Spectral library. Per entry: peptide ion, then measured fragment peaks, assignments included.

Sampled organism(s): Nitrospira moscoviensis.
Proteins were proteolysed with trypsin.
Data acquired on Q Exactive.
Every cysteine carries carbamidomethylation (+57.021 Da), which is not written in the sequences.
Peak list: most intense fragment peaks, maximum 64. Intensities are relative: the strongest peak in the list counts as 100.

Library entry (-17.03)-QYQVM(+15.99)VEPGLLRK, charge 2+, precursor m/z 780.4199
110.072 15
115.087 4
120.081 9
129.066 4
129.103 17 y1-H2O
130.065 4
130.086 5 y1-NH3
136.076 13 imm Y
141.102 7
147.113 8 y1
155.082 3 internal-PG
159.092 4
166.086 7
169.097 10
169.134 8
175.120 10
183.113 9
186.088 6
187.087 5
197.128 5
199.181 17 internal-LL-CO
200.139 5 internal-QV-CO
212.103 5
219.116 6
227.176 8 internal-LL
228.134 5 internal-QV
247.110 30 a2
258.124 7
266.151 7
275.103 15 b2
292.129 10 internal-YQ
298.214 6
303.214 4 y2
337.188 4
355.197 4
358.144 6 internal-M(+15.99)VE-H2O
375.169 9 a3
376.154 8 internal-M(+15.99)VE
403.162 100 b3
457.212 5
474.238 13 a4
475.233 6
502.230 43 b4
537.353 4 internal-PGLLR
555.362 21
572.311 11
585.271 6 b5-CH4SO
586.405 4 y5
649.265 15 b5
652.319 5
666.430 7 y6-NH3
683.458 91 y6
730.376 4
783.475 5
794.493 4 y7-H2O
812.502 32 y7
866.510 4
898.458 14
911.570 30 y8
957.516 4
958.524 4
994.603 26 y9-CH4SO
1058.599 14 y9
1093.681 8 y10-CH4SO
Conf.: very strong, 99%

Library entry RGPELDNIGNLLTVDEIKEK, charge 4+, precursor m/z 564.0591
155.045 2
172.072 10
173.129 4
175.108 3
183.114 2
183.150 5
189.070 3
199.181 1
200.140 5
201.124 2
211.144 3
214.130 3 b2
215.139 1
228.135 2
229.118 2
230.077 2
240.135 4
245.078 2
257.161 2
258.145 2 y2-H2O
276.156 2 y2
277.106 3
285.156 9 internal-NIG
288.192 3
293.136 100
295.152 5
298.140 1
309.131 2
309.168 2
310.212 1
311.147 1
344.145 1 internal-VDE
353.219 2
358.163 1 internal-ELD
404.251 5 y3
412.230 3 a4
413.763 2
440.226 18 b4
445.194 2 internal-TVDE
517.320 4
525.322 2
535.302 1 b5-H2O
553.310 6 b5
558.279 1
599.354 2
616.379 6
646.380 3 y5
650.329 1 b6-H2O
651.305 1 b6-NH3
668.337 13 b6
712.440 2
729.465 1
754.386 2 a7
761.404 7 y6
764.370 2 b7-H2O
765.360 3 b7-NH3
782.381 18 b7
815.418 2
826.516 9
841.479 4
860.475 4 y7
961.522 11 y8
1049.516 1
1074.606 5 y9
Conf.: very strong, 99%

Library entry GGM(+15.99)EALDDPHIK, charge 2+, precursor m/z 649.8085
101.072 17
106.815 8
110.072 54 imm H
113.097 28
113.171 9
116.071 14
117.579 15
120.081 9
123.081 23
129.103 55 y1-H2O
130.087 16 y1-NH3
136.076 33
147.113 21 y1
157.135 10
169.099 10
175.120 11
197.128 10
198.087 10 b3-CH4SO
198.424 9
205.065 13
216.099 10
226.032 9
235.120 69
259.074 9
262.086 18 b3
277.085 12
285.123 11
301.003 15
316.026 10
348.204 23 internal-PHI
397.257 17 y3
398.166 16 b5-CH4SO
441.177 9
494.311 100 y4
495.308 17
519.223 11
567.993 11
609.333 12 y5
775.547 10
837.452 16 y7
908.485 18 y8
1163.971 13
Conf.: very strong, 99%